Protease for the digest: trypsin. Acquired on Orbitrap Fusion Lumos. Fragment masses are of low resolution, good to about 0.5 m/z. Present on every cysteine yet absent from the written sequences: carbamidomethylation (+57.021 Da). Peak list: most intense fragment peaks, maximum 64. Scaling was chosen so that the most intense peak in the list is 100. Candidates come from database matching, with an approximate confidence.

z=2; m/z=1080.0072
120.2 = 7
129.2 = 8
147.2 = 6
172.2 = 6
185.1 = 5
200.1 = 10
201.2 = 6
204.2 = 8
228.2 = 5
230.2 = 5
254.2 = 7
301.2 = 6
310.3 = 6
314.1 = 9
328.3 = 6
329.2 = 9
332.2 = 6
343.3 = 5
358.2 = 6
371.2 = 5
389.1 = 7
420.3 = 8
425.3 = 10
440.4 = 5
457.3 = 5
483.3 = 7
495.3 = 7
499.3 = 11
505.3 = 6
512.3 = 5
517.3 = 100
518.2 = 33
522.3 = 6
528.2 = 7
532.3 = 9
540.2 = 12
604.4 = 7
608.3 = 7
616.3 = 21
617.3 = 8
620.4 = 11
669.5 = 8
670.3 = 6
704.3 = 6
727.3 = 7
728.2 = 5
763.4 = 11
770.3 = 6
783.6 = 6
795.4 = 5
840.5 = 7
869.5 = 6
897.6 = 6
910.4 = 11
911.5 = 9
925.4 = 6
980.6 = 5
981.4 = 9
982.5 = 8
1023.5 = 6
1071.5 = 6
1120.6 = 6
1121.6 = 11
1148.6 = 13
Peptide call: EAAGNGGFGYDPIFFVPSEGK
Certainty: 0.99
Chemical formula: C100H139N23O31
Monoisotopic mass: 2158.0007 Da
Precursor error: -0.4 ppm
Cleavages seen: 11 of 20
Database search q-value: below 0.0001
Measured neutral mass: 2158.000 Da
Residues whose order the peaks leave open: E1-G4, N5-F8, G9-D11, S18-E19
Fragment ions:
120.2  Imm-F
147.2  y_1
204.2  y_2
254.2  b_3-H2O
301.2  a_4
329.2  b_4
420.3  y_4
425.3  b_5-H2O
483.3  b_6-NH3
499.3  y_5-H2O
517.3  y_5
518.2  y_5 M+1
540.2  b_7-NH3
616.3  y_6
617.3  y_6 M+1
704.3  b_8
763.4  y_7
910.4  y_8
1023.5  y_9
1120.6  y_10